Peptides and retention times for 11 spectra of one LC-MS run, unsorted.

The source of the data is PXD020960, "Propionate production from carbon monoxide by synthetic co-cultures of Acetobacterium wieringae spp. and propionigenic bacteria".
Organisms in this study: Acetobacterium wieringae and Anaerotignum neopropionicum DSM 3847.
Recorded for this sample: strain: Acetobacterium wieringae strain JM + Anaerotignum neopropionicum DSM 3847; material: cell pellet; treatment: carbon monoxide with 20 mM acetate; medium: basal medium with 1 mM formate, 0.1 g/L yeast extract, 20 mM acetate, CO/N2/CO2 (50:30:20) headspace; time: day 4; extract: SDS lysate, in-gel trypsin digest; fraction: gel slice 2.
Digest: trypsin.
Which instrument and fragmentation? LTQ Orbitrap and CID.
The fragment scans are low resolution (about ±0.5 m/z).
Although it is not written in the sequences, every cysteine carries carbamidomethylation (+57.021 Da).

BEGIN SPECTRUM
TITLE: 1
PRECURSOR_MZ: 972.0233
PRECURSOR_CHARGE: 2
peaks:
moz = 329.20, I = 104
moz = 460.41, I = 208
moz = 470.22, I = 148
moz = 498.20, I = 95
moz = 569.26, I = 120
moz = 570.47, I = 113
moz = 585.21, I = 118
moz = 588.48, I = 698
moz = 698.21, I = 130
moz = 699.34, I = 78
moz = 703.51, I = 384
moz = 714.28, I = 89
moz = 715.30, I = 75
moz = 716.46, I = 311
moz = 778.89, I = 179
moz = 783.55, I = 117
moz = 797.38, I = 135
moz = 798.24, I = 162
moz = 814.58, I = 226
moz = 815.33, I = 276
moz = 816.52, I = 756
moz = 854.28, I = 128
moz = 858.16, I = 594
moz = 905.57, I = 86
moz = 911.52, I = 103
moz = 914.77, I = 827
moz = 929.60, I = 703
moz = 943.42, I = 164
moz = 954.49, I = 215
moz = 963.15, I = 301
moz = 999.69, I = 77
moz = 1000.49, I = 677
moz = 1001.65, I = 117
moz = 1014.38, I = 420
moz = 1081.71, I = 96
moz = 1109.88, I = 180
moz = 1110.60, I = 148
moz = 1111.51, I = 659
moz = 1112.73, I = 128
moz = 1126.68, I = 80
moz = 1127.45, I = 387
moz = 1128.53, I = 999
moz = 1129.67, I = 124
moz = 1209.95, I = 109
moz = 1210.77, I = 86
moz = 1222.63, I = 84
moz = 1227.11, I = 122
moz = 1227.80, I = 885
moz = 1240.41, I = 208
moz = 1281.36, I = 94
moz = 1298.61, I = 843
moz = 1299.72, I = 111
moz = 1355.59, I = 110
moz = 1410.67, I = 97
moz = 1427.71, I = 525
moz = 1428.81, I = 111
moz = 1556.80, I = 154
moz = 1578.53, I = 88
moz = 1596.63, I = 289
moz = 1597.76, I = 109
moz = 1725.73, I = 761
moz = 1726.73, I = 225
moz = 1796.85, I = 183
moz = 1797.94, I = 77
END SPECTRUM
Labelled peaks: 329.20: y3-H2O | 460.41: y4 | 498.20: b5-H2O | 588.48: y5 | 698.21: b7-H2O | 699.34: b7-H2O M+1 | 703.51: y6 | 714.28: y13++ | 716.46: b7 | 778.89: y14++ | 797.38: b8-H2O | 814.58: y15++ | 815.33: b8 | 816.52: y7 | 858.16: y16++ | 905.57: y17-H2O++ | 911.52: y8-H2O | 914.77: y17++ | 929.60: y8 | 943.42: b9 | 963.15: precursor-H2O++ | 1000.49: y9 | 1001.65: y9 M+1 | 1014.38: b10 | 1110.60: y10-H2O or b11-NH3 | 1127.45: b11 | 1128.53: y10 | 1129.67: y10 M+1 | 1222.63: b12-H2O | 1227.80: y11 | 1240.41: b12 | 1298.61: y12 | 1299.72: y12 M+1 | 1355.59: b13 | 1410.67: y13-NH3 | 1427.71: y13 | 1428.81: y13 M+1 | 1556.80: y14 | 1596.63: b15 | 1597.76: b15 M+1 | 1725.73: b16 | 1726.73: b16 M+1 | 1796.85: b17 | 1797.94: b17 M+1
Proposed peptides:
1) DLSAEEAVQAIIDKLEAK (confident)
Retention time: 55.0 min

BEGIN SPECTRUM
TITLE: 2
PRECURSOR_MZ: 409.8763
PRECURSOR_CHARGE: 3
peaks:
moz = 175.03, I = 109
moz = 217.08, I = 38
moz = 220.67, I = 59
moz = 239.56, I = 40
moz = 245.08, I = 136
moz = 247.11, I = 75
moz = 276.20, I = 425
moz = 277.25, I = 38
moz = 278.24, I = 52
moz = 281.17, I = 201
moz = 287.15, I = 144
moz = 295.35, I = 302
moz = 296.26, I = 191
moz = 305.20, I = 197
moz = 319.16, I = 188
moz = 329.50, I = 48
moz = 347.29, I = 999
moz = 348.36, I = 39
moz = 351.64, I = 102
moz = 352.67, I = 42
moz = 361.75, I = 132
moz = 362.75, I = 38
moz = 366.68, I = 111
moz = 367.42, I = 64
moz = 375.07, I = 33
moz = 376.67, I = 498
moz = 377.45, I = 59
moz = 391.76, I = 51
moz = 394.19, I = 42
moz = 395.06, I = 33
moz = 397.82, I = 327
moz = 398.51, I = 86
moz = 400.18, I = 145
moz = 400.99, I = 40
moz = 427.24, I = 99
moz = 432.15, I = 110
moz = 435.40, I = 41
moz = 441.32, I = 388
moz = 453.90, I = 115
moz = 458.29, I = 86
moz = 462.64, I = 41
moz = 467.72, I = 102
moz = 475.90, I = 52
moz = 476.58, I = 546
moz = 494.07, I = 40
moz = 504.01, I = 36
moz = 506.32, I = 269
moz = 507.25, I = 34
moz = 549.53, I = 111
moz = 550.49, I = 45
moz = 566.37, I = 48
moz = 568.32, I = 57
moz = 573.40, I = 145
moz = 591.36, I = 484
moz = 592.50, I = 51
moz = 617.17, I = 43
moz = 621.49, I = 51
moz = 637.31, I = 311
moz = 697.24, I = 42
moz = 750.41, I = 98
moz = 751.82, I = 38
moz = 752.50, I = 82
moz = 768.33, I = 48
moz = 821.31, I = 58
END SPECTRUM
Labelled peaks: 175.03: y1 | 276.20: y2 | 287.15: y5-H2O++ | 319.16: b6++ | 347.29: y3 | 361.75: y6++ | 376.67: b7++ | 432.15: b8-H2O++ | 435.40: b4 | 441.32: b8++ | 453.90: y8++ | 458.29: y4-H2O | 467.72: b9-H2O++ | 476.58: b9++ or y4 | 506.32: b5 | 507.25: b5 M+1 | 591.36: y5 | 592.50: y5 M+1 | 637.31: b6 | 752.50: b7
Proposed peptides:
1) AIHLAMDEATR (confident)
Retention time: 19.6 min

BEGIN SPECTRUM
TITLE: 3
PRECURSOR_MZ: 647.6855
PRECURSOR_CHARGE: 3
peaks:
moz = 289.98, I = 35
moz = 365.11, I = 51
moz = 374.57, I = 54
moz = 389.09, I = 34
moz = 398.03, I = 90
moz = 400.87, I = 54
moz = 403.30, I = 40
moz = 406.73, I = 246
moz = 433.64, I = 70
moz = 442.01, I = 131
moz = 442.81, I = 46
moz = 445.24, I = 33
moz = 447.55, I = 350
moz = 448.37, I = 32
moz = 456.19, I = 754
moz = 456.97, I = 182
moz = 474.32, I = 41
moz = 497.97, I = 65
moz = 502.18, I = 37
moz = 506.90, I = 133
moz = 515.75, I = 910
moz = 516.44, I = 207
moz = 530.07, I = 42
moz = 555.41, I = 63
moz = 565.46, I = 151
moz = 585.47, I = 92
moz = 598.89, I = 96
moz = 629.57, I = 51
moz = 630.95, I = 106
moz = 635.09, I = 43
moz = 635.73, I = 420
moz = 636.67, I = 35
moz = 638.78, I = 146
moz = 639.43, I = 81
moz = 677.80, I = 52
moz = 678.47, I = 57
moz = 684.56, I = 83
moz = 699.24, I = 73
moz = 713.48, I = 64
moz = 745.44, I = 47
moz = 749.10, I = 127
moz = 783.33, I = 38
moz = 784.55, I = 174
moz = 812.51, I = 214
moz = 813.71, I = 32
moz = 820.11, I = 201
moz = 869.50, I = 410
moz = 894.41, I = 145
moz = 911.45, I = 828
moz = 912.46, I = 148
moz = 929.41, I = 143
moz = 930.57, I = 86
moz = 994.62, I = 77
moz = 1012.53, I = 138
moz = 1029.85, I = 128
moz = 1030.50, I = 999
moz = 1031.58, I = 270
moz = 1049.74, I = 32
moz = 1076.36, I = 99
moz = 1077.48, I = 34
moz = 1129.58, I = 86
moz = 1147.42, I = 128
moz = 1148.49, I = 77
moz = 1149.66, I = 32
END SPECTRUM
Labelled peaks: 406.73: b8++ | 445.24: y5 | 456.19: b9++ | 506.90: y12-H2O++ | 515.75: y12++ | 555.41: b11++ | 565.46: y13++ | 585.47: b6 | 598.89: b12++ | 677.80: b14++ | 699.24: b7 | 713.48: b15++ | 745.44: y9 | 749.10: b16++ | 784.55: b17++ | 812.51: b8 | 820.11: b18++ | 869.50: b19++ | 894.41: b9-NH3 | 911.45: b9 | 912.46: b9 M+1 | 1012.53: y12-H2O | 1030.50: y12 | 1031.58: y12 M+1 | 1129.58: y13
Proposed peptides:
1) GRTAAQNIVPTSTGAAAAVGK (probable)
Retention time: 18.6 min

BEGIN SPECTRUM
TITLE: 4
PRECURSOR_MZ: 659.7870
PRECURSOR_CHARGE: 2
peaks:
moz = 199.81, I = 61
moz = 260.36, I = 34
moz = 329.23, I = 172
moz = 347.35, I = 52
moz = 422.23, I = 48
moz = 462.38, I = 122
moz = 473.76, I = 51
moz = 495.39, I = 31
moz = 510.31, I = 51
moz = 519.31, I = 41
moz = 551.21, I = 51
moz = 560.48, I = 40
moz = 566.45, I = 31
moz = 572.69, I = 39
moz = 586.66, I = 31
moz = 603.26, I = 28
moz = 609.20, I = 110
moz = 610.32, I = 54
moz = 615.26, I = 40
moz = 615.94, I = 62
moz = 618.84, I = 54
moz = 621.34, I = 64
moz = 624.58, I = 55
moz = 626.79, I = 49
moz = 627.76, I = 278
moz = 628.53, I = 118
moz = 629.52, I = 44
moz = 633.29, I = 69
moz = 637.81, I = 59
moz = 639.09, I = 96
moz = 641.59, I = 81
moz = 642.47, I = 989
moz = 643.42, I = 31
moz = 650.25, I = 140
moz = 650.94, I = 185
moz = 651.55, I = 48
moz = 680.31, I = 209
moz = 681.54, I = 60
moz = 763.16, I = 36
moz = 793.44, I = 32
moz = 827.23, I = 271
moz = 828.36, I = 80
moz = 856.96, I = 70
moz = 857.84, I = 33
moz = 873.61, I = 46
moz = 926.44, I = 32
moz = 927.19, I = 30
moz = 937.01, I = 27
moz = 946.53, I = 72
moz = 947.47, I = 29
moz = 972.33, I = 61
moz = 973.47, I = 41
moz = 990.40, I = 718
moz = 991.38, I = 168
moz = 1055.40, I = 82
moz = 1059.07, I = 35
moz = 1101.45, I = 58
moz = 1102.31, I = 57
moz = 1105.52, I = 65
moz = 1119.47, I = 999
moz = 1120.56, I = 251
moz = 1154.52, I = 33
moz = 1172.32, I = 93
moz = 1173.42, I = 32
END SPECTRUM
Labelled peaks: 329.23: b3 | 347.35: y3 | 462.38: y4 | 609.20: y5 | 610.32: y5 M+1 | 639.09: b5 | 650.94: precursor-H2O++ | 680.31: y6 | 827.23: y7 | 828.36: y7 M+1 | 990.40: y8 | 991.38: y8 M+1 | 1101.45: y9-H2O | 1119.47: y9 | 1120.56: y9 M+1 | 1154.52: b10-H2O | 1172.32: b10 | 1173.42: b10 M+1
Proposed peptides:
1) AQEYM(+15.99)AM(+15.99)DSLK (confident)
Retention time: 13.7 min

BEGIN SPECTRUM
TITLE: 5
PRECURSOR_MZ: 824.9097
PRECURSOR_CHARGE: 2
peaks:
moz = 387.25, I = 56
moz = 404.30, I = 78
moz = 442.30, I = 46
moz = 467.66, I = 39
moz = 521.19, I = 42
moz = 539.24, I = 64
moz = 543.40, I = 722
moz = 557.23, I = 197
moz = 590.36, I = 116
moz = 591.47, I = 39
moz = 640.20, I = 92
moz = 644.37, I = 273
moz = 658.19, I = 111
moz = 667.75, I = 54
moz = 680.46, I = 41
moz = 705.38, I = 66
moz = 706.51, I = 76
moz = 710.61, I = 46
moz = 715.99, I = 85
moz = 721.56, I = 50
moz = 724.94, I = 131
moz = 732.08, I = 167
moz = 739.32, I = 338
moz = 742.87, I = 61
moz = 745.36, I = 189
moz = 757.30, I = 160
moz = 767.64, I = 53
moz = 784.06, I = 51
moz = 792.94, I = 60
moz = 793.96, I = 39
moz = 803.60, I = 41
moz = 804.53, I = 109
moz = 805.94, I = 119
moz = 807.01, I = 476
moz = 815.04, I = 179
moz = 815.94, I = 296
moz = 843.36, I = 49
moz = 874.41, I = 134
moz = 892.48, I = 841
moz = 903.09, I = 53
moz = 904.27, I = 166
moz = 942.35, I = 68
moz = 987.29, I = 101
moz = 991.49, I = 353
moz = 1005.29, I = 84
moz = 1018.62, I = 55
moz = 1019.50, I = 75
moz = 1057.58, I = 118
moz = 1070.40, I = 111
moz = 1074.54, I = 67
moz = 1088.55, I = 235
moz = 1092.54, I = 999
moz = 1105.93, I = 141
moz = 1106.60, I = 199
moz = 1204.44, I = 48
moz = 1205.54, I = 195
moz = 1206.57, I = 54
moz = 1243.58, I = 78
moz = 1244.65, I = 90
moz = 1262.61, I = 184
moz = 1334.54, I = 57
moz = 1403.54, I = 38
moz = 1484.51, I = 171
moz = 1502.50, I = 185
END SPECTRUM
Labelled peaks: 387.25: b4 | 539.24: b6-H2O | 543.40: y5 | 557.23: b6 | 640.20: b7-H2O | 644.37: y6 | 658.19: b7 | 715.99: y14-H2O++ | 724.94: y14++ | 739.32: b8-H2O | 745.36: y7 | 757.30: b8 | 815.94: precursor-H2O++ | 874.41: y8-H2O | 892.48: y8 | 904.27: b9 | 987.29: b10-H2O | 991.49: y9 | 1005.29: b10 | 1074.54: y10-H2O | 1088.55: b11-H2O | 1092.54: y10 | 1106.60: b11 | 1205.54: y11 | 1206.57: y11 M+1 | 1244.65: y12-H2O | 1262.61: y12 | 1403.54: b14 | 1502.50: b15
Proposed peptides:
1) AEADGLTVM(+15.99)TTPEAVK (confident)
Retention time: 20.0 min

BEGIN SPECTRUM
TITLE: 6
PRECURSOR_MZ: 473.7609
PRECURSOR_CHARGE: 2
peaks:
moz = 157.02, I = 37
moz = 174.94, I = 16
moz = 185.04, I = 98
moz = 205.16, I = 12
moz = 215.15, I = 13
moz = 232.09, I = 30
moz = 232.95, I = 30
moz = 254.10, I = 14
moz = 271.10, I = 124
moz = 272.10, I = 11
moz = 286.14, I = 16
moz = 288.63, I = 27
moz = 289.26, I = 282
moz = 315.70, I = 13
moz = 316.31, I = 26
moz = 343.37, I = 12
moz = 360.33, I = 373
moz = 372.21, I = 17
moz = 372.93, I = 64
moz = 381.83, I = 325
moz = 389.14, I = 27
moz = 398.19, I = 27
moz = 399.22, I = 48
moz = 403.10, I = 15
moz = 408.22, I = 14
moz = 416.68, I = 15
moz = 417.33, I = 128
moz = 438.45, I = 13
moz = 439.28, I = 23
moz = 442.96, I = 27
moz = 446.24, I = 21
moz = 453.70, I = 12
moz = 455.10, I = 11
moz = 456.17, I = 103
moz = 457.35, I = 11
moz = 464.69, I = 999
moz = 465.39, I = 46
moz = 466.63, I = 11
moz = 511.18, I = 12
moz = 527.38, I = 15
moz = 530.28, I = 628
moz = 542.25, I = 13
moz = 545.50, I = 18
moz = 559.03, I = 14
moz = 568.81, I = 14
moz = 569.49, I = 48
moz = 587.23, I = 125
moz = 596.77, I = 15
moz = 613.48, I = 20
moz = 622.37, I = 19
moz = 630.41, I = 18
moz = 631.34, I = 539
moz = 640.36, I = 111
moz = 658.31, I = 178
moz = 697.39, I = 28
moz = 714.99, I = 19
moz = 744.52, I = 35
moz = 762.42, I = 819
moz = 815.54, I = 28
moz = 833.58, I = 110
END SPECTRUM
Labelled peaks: 185.04: b2 | 232.09: y2 | 271.10: y3-H2O | 289.26: y3 | 360.33: y4 | 381.83: y8++ | 389.14: a4 | 399.22: b4-H2O | 417.33: b4 or y9++ | 446.24: a5 | 456.17: b5-H2O or y5-NH3 | 464.69: precursor-H2O++ | 530.28: y6 | 569.49: b6-H2O | 587.23: b6 | 631.34: y7 | 640.36: b7-H2O | 658.31: b7 | 697.39: b8-H2O | 762.42: y8 | 815.54: y9-H2O | 833.58: y9
Proposed peptides:
1) IAMTGLAGGR (confident)
Retention time: 19.8 min

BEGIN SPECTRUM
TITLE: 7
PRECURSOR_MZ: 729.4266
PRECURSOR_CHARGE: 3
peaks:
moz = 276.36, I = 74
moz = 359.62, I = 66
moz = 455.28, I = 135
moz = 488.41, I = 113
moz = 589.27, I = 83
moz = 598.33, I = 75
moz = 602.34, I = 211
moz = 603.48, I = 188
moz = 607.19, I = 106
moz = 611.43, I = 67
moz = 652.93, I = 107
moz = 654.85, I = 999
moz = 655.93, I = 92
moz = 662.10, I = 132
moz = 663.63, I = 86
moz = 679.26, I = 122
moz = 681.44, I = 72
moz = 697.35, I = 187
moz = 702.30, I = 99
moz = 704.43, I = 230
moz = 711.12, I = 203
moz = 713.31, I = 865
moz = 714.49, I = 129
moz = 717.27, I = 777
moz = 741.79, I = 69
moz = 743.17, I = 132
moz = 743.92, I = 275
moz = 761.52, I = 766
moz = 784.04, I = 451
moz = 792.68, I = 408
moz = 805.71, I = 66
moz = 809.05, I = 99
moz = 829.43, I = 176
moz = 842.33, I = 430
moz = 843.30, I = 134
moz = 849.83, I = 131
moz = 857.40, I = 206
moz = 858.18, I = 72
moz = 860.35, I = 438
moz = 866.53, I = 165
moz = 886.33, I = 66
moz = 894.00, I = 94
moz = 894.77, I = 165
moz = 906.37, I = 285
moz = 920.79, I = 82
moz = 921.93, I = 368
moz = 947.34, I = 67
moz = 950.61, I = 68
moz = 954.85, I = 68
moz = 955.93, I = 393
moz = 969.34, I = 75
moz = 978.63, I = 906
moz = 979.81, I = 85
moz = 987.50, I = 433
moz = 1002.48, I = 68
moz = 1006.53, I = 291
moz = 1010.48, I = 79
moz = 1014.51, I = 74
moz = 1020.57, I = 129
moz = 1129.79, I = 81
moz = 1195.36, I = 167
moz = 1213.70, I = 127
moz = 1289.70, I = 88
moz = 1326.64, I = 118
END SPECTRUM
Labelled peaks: 276.36: y2 | 455.28: b4 | 488.41: y4 | 598.33: b11-H2O++ | 602.34: b5 | 607.19: b11++ | 654.85: b12-H2O++ | 681.44: b6-H2O | 704.43: y6 | 713.31: b13++ | 761.52: y7 | 792.68: b15++ | 849.83: b16++ | 860.35: y8 | 866.53: y16++ | 906.37: b17++ | 947.34: b18-H2O++ | 955.93: b18++ | 978.63: y18-H2O++ | 987.50: y18++ | 1006.53: b19++ | 1213.70: b11 | 1326.64: b12
Proposed peptides:
1) VLLEFPLLNSSIVGTDIVTR (probable)
Retention time: 54.6 min

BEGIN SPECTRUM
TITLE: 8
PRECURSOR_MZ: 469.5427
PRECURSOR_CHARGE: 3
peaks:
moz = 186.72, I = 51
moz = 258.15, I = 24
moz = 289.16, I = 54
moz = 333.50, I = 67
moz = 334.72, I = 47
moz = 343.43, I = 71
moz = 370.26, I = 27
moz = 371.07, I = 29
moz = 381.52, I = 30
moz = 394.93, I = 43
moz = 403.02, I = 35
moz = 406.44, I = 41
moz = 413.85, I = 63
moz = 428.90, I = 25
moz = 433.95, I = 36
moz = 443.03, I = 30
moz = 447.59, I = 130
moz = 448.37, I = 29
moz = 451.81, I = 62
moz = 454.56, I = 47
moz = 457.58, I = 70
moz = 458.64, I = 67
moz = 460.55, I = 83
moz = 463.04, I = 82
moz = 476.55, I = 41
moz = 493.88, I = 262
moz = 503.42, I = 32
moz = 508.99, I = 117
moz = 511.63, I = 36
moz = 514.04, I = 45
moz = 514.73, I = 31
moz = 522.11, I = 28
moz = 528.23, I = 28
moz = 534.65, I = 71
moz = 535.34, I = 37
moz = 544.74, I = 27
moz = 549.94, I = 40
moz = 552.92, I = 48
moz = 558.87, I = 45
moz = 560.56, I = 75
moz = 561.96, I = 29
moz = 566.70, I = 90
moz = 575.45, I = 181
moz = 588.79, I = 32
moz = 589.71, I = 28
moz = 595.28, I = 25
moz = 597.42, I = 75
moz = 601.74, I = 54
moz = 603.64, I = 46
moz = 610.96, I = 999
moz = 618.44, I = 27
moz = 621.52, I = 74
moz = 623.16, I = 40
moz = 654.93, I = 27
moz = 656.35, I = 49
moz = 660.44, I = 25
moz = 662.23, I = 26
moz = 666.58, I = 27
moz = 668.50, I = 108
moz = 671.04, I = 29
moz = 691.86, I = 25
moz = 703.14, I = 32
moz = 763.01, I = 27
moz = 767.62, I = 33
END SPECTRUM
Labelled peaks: 258.15: b3 | 493.88: y9++ | 535.34: y4 | 566.70: y10-NH3++ or y10-H2O++ | 575.45: y10++ | 610.96: y11++ | 668.50: y12++
Proposed peptides:
1) ADAYGHGSLECAR (probable)
Retention time: 12.9 min

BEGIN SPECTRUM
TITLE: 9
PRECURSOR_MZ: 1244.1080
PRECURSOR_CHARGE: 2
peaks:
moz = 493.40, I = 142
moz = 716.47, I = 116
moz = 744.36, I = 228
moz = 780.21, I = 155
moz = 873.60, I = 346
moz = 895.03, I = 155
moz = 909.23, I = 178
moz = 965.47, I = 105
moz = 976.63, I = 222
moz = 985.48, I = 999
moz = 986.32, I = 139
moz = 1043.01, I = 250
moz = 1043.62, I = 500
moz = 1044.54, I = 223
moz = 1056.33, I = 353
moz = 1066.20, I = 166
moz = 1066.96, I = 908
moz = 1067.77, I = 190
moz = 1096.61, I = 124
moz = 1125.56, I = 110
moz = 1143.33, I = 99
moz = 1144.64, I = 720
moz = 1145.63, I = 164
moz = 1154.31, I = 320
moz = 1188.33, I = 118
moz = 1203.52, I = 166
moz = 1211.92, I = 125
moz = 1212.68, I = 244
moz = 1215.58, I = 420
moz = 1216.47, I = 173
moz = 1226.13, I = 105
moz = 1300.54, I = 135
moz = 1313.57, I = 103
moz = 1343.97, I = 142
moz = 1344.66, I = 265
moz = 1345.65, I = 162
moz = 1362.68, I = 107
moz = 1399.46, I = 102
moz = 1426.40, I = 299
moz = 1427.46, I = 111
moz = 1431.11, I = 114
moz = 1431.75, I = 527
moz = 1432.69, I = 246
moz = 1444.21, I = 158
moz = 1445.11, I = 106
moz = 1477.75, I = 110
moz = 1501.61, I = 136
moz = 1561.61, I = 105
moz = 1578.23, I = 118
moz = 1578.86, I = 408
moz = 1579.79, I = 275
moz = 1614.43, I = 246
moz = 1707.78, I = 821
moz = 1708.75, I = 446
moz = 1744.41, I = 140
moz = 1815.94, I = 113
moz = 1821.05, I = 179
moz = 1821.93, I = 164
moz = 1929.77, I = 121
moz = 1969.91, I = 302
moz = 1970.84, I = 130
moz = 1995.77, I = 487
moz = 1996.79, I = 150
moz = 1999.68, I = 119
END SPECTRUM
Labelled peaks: 716.47: y14++ | 744.36: y7 | 780.21: b7 | 873.60: y8 | 909.23: b8 | 1043.62: y10 | 1044.54: y10 M+1 | 1056.33: b9 | 1066.20: y19++ | 1125.56: b10-H2O | 1143.33: b10 | 1144.64: y11 | 1145.63: y11 M+1 | 1215.58: y12 | 1216.47: y12 M+1 | 1344.66: y13 | 1345.65: y13 M+1 | 1431.75: y14 | 1432.69: y14 M+1 | 1501.61: b14 | 1578.86: y15 | 1579.79: y15 M+1 | 1707.78: y16 | 1708.75: y16 M+1 | 1821.05: y17 | 1821.93: y17 M+1 | 1999.68: b19
Proposed peptides:
1) IAGDM(+15.99)YIEFSEATGLENAAEIVK (confident)
Retention time: 42.9 min

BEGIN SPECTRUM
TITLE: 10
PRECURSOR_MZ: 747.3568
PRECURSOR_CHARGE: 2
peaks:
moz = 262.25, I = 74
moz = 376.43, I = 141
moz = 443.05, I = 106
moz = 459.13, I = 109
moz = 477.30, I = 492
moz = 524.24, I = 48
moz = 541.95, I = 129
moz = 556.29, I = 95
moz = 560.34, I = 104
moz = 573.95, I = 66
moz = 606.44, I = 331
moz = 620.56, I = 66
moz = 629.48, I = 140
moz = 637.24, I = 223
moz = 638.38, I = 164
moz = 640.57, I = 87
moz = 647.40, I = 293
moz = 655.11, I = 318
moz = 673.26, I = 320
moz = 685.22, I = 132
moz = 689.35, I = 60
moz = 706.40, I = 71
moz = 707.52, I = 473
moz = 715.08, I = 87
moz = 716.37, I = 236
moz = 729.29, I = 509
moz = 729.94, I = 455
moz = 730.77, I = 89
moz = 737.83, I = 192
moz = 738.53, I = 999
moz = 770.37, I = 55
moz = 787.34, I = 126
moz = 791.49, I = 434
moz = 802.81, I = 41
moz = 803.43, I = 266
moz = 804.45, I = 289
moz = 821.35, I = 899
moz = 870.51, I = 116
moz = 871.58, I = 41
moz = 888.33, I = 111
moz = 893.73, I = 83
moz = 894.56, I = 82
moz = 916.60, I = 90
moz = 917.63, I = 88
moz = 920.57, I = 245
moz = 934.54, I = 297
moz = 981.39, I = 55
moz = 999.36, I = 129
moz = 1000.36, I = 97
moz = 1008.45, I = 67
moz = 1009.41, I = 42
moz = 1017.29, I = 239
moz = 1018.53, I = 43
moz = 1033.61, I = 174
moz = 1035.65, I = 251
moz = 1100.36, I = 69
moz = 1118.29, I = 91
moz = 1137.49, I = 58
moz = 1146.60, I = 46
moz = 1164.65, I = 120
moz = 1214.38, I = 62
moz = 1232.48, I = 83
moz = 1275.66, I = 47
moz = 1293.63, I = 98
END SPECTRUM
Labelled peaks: 262.25: y2 | 376.43: y3 | 477.30: y4 | 560.34: b5 | 573.95: y10-H2O++ | 606.44: y5 | 647.40: y11++ | 673.26: b6 | 689.35: y6-H2O | 707.52: y6 | 738.53: precursor-H2O++ | 770.37: b7-NH3 | 787.34: b7 | 803.43: y7-H2O | 804.45: y7-NH3 | 821.35: y7 | 870.51: b8-H2O | 888.33: b8 | 916.60: y8-H2O | 934.54: y8 | 1035.65: y9 | 1146.60: y10-H2O | 1164.65: y10 | 1232.48: b11 | 1275.66: y11-H2O | 1293.63: y11
Proposed peptides:
1) SIEETLNTETNSR (confident)
Retention time: 19.6 min

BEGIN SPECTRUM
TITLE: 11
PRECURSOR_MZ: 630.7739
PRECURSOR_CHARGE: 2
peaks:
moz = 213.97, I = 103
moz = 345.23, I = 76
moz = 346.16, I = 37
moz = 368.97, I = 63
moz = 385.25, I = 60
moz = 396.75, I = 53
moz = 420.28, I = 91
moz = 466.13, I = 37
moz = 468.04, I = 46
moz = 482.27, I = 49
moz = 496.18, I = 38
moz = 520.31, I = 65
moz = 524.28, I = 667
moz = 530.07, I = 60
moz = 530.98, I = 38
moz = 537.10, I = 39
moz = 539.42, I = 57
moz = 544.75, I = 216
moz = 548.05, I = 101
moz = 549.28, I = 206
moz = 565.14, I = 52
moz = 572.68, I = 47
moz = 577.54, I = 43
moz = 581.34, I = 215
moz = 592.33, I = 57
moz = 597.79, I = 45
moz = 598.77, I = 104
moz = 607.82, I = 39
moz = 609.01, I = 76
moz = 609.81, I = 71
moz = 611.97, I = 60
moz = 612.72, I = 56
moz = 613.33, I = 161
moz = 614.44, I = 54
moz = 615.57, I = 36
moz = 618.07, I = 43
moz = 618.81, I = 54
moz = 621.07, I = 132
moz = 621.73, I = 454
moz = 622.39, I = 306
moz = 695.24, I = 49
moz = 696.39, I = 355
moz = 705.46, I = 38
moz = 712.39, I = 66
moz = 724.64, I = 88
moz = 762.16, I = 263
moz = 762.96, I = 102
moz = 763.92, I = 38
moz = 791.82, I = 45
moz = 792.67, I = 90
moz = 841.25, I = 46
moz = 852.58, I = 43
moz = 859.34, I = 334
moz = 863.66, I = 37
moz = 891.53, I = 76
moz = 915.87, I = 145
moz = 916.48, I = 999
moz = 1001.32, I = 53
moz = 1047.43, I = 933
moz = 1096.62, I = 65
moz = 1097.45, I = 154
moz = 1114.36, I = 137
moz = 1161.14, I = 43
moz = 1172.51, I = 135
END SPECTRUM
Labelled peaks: 213.97: b2 | 345.23: b3 | 385.25: b4-NH3 | 420.28: y3 | 524.28: y8++ | 548.05: b5-NH3 | 549.28: y4 | 565.14: b5 | 581.34: y9++ | 621.73: precursor-H2O++ | 695.24: b6-NH3 | 696.39: y5 | 712.39: b6 | 859.34: y6 | 916.48: y7 | 1001.32: b8 | 1047.43: y8 | 1097.45: b9-NH3 | 1114.36: b9
Proposed peptides:
1) VNMGYM(+15.99)ECLK (confident)
Retention time: 19.1 min